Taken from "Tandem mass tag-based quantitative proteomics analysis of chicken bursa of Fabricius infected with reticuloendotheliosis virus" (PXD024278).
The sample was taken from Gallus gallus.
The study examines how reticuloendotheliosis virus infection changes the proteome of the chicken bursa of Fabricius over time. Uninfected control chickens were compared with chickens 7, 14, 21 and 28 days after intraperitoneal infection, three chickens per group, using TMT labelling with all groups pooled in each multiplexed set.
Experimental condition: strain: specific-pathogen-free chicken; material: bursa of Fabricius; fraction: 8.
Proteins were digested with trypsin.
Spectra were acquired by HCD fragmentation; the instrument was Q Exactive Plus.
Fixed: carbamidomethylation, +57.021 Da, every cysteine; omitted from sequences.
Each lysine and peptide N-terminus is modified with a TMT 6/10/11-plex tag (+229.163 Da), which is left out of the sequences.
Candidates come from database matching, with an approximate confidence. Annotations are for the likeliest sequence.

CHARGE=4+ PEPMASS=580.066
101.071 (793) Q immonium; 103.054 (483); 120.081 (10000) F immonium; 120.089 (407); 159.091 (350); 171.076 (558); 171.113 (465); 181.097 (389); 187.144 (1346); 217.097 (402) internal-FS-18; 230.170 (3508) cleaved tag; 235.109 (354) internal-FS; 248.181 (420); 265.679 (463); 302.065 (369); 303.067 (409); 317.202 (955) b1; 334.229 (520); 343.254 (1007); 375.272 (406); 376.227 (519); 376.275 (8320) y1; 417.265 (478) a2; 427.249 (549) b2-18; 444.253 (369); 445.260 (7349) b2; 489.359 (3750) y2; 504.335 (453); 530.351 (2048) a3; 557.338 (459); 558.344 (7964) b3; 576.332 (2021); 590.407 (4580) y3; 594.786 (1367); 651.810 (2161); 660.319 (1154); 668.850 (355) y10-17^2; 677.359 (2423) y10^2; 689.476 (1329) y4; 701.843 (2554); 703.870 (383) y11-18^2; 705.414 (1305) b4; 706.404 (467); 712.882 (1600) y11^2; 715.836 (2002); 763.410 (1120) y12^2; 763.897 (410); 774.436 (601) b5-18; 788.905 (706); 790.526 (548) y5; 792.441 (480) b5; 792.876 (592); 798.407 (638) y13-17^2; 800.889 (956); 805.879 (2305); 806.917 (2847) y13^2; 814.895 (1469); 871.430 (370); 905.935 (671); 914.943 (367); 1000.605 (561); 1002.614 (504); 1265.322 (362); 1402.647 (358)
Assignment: SQIFSTASDNQPTVTIK, carrying a sodium ion in place of a proton (+21.982 Da) at an undetermined site
Estimated confidence: 90%
Taxon: Gallus gallus